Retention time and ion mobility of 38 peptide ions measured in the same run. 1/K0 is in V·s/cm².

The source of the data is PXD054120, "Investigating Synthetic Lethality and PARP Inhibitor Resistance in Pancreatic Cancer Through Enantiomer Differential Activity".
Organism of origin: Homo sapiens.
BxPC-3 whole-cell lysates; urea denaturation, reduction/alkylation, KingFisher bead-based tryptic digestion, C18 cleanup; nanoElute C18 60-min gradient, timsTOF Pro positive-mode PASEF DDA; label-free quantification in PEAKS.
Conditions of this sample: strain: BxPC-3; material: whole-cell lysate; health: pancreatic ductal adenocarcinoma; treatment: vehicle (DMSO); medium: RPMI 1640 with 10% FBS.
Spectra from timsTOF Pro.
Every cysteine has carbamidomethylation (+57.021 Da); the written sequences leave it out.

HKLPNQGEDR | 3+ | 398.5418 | 9.8 min | 0.698
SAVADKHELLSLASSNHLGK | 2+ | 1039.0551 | 26.0 min | 1.186
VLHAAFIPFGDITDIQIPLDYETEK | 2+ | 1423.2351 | 55.9 min | 1.367
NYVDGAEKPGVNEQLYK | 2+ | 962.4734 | 24.1 min | 1.088
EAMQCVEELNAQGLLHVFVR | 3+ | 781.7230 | 49.5 min | 1.015
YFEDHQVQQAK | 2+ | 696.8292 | 15.1 min | 0.950
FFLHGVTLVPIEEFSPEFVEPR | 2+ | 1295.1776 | 55.0 min | 1.309
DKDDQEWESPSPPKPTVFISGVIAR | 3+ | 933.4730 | 41.0 min | 0.968
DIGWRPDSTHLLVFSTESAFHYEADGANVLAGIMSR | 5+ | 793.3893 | 56.9 min | 1.004
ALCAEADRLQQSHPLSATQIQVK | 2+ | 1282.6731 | 28.5 min | 1.280
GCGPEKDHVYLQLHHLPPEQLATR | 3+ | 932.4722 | 26.1 min | 0.974
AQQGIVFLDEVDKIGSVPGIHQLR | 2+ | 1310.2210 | 45.1 min | 1.387
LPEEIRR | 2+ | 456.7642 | 14.6 min | 0.767
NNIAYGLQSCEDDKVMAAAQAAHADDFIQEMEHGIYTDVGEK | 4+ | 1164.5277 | 48.9 min | 1.209
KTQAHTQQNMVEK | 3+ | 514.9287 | 8.6 min | 0.827
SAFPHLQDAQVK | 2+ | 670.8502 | 23.8 min | 0.938
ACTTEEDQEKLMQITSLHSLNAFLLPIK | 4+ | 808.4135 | 50.7 min | 0.992
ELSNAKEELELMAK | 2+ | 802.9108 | 30.4 min | 1.079
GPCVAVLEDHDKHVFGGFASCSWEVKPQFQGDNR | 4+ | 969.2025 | 36.8 min | 1.047
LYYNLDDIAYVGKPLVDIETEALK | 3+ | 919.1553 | 54.9 min | 0.996
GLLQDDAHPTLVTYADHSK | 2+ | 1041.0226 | 28.7 min | 1.171
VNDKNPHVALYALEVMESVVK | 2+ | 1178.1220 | 49.0 min | 1.272
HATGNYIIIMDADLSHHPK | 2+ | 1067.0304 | 29.3 min | 1.239
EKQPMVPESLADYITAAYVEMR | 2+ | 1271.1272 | 54.0 min | 1.269
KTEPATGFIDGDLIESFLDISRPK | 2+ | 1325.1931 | 54.2 min | 1.304
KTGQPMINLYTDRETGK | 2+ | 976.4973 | 22.4 min | 1.096
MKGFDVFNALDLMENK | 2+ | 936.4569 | 50.4 min | 1.113
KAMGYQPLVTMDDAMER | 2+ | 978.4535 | 34.2 min | 1.121
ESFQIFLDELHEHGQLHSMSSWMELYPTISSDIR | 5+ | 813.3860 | 53.1 min | 1.006
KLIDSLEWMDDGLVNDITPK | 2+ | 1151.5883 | 51.3 min | 1.223
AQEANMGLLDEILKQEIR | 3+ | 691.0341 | 48.7 min | 0.930
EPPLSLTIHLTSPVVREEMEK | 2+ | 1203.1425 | 39.1 min | 1.282
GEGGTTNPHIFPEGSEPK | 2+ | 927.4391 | 22.6 min | 1.090
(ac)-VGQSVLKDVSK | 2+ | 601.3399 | 16.2 min | 0.918
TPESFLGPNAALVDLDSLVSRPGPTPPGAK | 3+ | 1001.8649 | 51.4 min | 1.154
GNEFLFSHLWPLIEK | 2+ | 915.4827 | 52.3 min | 1.138
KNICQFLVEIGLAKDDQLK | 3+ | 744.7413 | 43.3 min | 0.982
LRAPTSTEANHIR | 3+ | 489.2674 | 14.3 min | 0.776